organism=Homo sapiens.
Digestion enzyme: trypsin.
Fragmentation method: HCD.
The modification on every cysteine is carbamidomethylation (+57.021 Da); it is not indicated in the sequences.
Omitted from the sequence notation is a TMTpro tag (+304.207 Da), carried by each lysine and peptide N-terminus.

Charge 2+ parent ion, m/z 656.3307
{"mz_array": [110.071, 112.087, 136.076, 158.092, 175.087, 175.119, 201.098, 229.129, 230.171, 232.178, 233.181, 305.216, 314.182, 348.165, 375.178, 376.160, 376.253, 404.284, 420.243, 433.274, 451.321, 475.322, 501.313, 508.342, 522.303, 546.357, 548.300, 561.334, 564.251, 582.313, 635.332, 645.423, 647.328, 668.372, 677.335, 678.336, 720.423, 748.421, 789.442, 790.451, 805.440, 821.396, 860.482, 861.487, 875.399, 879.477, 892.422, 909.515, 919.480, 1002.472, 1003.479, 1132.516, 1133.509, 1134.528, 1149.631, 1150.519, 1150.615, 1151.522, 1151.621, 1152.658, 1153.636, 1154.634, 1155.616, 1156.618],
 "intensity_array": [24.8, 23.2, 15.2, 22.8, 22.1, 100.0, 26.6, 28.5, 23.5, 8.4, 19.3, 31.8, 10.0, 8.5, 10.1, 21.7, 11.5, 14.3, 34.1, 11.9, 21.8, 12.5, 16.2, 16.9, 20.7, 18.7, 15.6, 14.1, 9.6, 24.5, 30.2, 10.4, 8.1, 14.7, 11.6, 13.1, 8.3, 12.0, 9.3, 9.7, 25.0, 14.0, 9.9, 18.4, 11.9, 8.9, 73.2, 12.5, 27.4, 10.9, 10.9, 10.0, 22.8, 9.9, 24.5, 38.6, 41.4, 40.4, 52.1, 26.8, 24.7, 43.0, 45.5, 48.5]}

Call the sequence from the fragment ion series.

Neutral mass 1310.647 Da (precursor m/z 656.3307, 2+).

y-ion series, C-terminus onward, starting at 19.018 (water plus a proton):
y1 175.119: +156.101 = R
y? 564.251: +389.132 = residues not identified by this step
y? 677.335: +113.084 = L/I
y? 892.422: +215.087 = a gap that may be N + T, or Q + S (this step gives no order)
Last y ion to MH+: 419.23 = D with the terminal +304.21

b series, N-terminal residue first, counted from a proton (1.007):
b1 420.243: +419.236 = D with the terminal +304.21
b2 548.300: +128.057 = Q
b3 635.332: +87.032 = S
b4 748.421: +113.089 = L/I
b5 805.440: +57.019 = G
b6 919.480: +114.040 = N
From the last b ion up to MH+ less water: 374.16 = residues not identified by this step

Between the cleavages of b 919.480 and y 175.119, by the precursor mass: 218.06 = a gap that may be A + M(+15.99), or M + S (this step gives no order)

Result: DQSLGN<gap 218.06>R, incomplete where a mass is shown. Any L could be I.

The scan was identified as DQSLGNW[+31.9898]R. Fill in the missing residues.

W[+31.9898] weighs 218.069, for the gap of 218.06.
Peptide mass: 1310.654 Da (calculated).

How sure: fairly confident
Annotated peaks:
R-NH3 immonium: 112.087
y1-NH3: 158.092
y1: 175.119
tag ion: 305.216
y2-H2O: 375.178
y2-NH3: 376.160
b1: 420.243
b2: 548.300
y4: 564.251
b3: 635.332
prec-H2O^2: 647.328
y5: 677.335
a4: 720.423
b4: 748.421
b5: 805.440
y7-NH3: 875.399
y7: 892.422
b6: 919.480